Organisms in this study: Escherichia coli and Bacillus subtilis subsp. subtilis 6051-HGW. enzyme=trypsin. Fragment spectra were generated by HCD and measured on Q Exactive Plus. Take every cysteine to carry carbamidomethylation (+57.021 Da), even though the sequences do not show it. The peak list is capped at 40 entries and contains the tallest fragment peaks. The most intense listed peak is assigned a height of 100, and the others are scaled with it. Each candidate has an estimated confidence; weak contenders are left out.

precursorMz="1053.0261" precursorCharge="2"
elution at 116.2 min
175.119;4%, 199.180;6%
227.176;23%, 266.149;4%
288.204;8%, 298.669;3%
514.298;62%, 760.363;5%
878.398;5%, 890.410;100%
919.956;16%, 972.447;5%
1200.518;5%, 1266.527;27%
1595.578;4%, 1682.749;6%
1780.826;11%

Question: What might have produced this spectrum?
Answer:
* LLVPPAWQNNPDMDPELR (confidence 99%)

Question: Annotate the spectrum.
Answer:
175.119 y1+
199.180 a2+
227.176 b2+
266.149 internal-PPA
288.204 y2+
514.298 y4+
760.363 y6+
890.410 y15++
972.447 y8+
1200.518 y10+
1682.749 y14+

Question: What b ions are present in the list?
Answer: b2.

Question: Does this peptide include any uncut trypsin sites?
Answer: No site was missed.

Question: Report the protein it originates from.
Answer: Glutamate synthase [NADPH] large chain (gltB, P09831, Escherichia coli), residues 303 to 320.

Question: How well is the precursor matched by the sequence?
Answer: Calc. m/z 1053.0279, error -1.7 ppm.